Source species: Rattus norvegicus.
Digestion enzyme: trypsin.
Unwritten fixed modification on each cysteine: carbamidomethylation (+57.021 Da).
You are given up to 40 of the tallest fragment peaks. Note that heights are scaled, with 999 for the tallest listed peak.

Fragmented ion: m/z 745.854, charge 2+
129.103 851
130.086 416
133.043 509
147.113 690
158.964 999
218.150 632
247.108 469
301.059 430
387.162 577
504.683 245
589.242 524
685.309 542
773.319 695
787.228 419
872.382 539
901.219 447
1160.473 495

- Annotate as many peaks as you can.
  m/z 147.11: y1 +K
m/z 218.15: y2 +A
m/z 387.16: b3 +RDD
m/z 773.32: b7
m/z 872.38: b8 +V
m/z 1160.47: b10 +CQ
m/z 129.10: y1-H2O
m/z 130.09: y1-NH3
m/z 133.04: imm(C(cam))

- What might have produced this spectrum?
  1. RDDNTGNVCQLAK (confidence 99%)

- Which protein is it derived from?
  Meprin A subunit alpha (Mep1a, Q64230), residues 365 to 377.

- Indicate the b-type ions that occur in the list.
  b3, b7, b8 and b10.